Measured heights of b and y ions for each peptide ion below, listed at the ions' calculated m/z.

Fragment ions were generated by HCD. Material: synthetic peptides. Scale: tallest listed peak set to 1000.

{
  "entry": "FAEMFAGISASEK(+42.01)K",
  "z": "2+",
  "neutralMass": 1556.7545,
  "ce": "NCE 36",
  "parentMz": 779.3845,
  "ms2": {"147.113": [90, "y1"], "219.113": [1000, "b2"], "317.218": [720, "y2"], "348.155": [830, "b3"], "446.261": [140, "y3"], "479.196": [100, "b4"], "533.293": [400, "y4"], "604.330": [220, "y5"], "691.362": [650, "y6"], "804.446": [100, "y7"], "861.468": [570, "y8"], "932.505": [430, "y9"], "1079.573": [300, "y10"], "1210.614": [110, "y11"], "1339.656": [30, "y12"]}
}

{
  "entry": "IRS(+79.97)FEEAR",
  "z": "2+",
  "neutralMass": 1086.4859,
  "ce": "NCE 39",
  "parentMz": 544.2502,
  "ms2": {"175.119": [900, "y1"], "246.156": [1000, "y2"], "270.192": [220, "b2"], "375.199": [160, "y3"], "651.310": [270, "y5"]}
}

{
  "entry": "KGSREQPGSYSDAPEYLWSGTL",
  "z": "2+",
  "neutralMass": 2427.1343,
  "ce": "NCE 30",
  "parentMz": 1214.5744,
  "ms2": {"186.124": [10, "b2"], "233.150": [60, "y2"], "290.171": [50, "y3"], "377.203": [80, "y4"], "429.257": [40, "b4"], "558.299": [90, "b5"], "563.282": [360, "y5"], "646.797": [40, "b12^2+"], "676.366": [110, "y6"], "682.315": [110, "b13^2+"], "686.358": [560, "b6"], "730.842": [40, "b14^2+"], "783.411": [40, "b7"], "795.363": [260, "b15^2+"], "839.430": [70, "y7"], "840.432": [70, "b8"], "876.895": [510, "b16^2+"], "927.464": [60, "b9"], "933.437": [1000, "b17^2+"], "968.472": [10, "y8"], "1026.477": [600, "b18^2+"], "1065.525": [240, "y9"], "1069.993": [400, "b19^2+"], "1090.528": [140, "b10"], "1098.503": [160, "b20^2+"], "1136.562": [150, "y10"], "1149.027": [250, "b21^2+"], "1150.527": [20, "y21^2+"], "1177.560": [50, "b11"], "1292.587": [390, "b12"], "1363.624": [220, "b13"]}
}

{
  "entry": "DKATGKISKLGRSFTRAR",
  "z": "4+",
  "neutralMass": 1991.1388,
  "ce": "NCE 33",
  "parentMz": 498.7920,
  "ms2": {"175.119": [120, "y1"], "244.129": [120, "b2"], "246.156": [20, "y2"], "315.166": [70, "b3"], "397.907": [10, "y10^3+"], "416.214": [20, "b4"], "426.918": [40, "y11^3+"], "464.613": [80, "y12^3+"], "465.274": [50, "b9^2+"], "475.768": [30, "y8^2+"], "507.311": [80, "y13^3+"], "526.318": [370, "y14^3+"], "532.310": [100, "y9^2+"], "560.001": [660, "y15^3+"], "583.680": [1000, "y16^3+"], "596.357": [60, "y10^2+"], "601.330": [30, "b6"], "639.873": [210, "y11^2+"], "696.415": [200, "y12^2+"], "760.463": [30, "y13^2+"], "788.973": [70, "y14^2+"]}
}

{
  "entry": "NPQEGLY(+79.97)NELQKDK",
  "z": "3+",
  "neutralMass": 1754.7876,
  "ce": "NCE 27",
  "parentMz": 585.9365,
  "ms2": {"147.113": [83, "y1"], "212.103": [111, "b2"], "262.140": [83, "y2"], "316.192": [56, "y5^2+"], "340.162": [111, "b3"], "390.235": [139, "y3"], "437.735": [56, "y7^2+"], "469.204": [111, "b4"], "518.293": [139, "y4"], "559.250": [444, "y8^2+"], "615.792": [139, "y9^2+"], "631.377": [139, "y5"], "639.310": [83, "b6"], "644.303": [1000, "y10^2+"], "708.824": [666, "y11^2+"], "760.420": [28, "y6"], "772.853": [111, "y12^2+"], "805.348": [56, "b13^2+"], "821.380": [305, "y13^2+"], "874.463": [83, "y7"], "882.339": [56, "b7"], "1125.425": [56, "b9"]}
}

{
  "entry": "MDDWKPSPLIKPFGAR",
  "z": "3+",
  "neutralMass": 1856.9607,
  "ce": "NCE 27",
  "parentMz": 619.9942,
  "ms2": {"175.119": [37, "y1"], "247.075": [74, "b2"], "274.153": [111, "y5^2+"], "338.200": [148, "y6^2+"], "362.102": [185, "b3"], "450.246": [37, "y4"], "479.210": [37, "b8^2+"], "499.811": [185, "y9^2+"], "547.299": [1000, "y5"], "548.181": [74, "b4"], "591.853": [667, "y11^2+"], "655.901": [222, "y12^2+"], "675.394": [222, "y6"], "748.940": [74, "y13^2+"], "788.478": [111, "y7"], "806.454": [74, "y14^2+"], "863.967": [111, "y15^2+"], "1070.498": [185, "b9"], "1182.699": [74, "y11"], "1183.582": [185, "b10"]}
}

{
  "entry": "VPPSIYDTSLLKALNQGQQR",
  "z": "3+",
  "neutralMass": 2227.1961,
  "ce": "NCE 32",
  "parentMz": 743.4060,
  "ms2": {"175.119": [40, "y1"], "197.128": [240, "b2"], "294.181": [20, "b3"], "303.178": [20, "y2"], "431.236": [10, "y3"], "488.258": [110, "y4"], "494.297": [10, "b5"], "521.791": [70, "y9^2+"], "578.333": [30, "y10^2+"], "616.316": [90, "y5"], "728.915": [90, "y13^2+"], "730.359": [210, "y6"], "786.429": [60, "y14^2+"], "843.443": [210, "y7"], "867.960": [160, "y15^2+"], "914.480": [360, "y8"], "924.502": [60, "y16^2+"], "968.018": [140, "y17^2+"], "1016.545": [1000, "y18^2+"], "1042.575": [210, "y9"], "1065.071": [50, "y19^2+"], "1155.659": [100, "y10"], "1268.743": [30, "y11"], "1355.775": [40, "y12"], "1456.823": [30, "y13"], "1571.850": [20, "y14"]}
}

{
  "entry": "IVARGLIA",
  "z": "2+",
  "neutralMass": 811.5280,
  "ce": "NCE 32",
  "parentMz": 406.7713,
  "ms2": {"203.139": [90, "y2"], "213.160": [90, "b2"], "440.298": [30, "b4"], "497.319": [150, "b5"], "529.346": [70, "y5"], "600.383": [1000, "y6"], "610.404": [700, "b6"], "699.451": [580, "y7"], "723.488": [90, "b7"]}
}

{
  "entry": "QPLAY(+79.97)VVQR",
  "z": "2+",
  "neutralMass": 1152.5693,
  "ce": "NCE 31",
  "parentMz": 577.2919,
  "ms2": {"175.119": [330, "y1"], "226.119": [20, "b2"], "303.178": [330, "y2"], "339.203": [30, "b3"], "402.246": [350, "y3"], "408.194": [270, "y6^2+"], "464.736": [220, "y7^2+"], "501.314": [650, "y4"], "513.263": [150, "y8^2+"], "744.344": [1000, "y5"], "815.381": [1000, "y6"], "928.465": [840, "y7"], "979.465": [20, "b8"], "1025.518": [30, "y8"]}
}

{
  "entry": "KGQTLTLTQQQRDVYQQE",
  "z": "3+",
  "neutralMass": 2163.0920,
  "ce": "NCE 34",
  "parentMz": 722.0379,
  "ms2": {"148.060": [680, "y1"], "186.124": [100, "b2"], "276.119": [370, "y2"], "314.182": [110, "b3"], "404.178": [50, "y3"], "415.230": [90, "b4"], "422.250": [70, "b8^2+"], "528.314": [190, "b5"], "629.362": [170, "b6"], "692.389": [110, "b12^2+"], "742.446": [200, "b7"], "749.902": [1000, "b13^2+"], "799.436": [760, "b14^2+"], "843.493": [80, "b8"], "880.968": [520, "b15^2+"], "944.997": [210, "b16^2+"], "1065.496": [50, "y8"]}
}

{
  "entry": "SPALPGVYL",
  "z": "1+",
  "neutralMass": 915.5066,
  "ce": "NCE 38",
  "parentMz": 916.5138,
  "ms2": {"185.092": [370, "b2"], "256.129": [1000, "b3"], "295.165": [190, "y2"], "369.213": [90, "b4"], "523.287": [10, "b6"], "548.308": [120, "y5"]}
}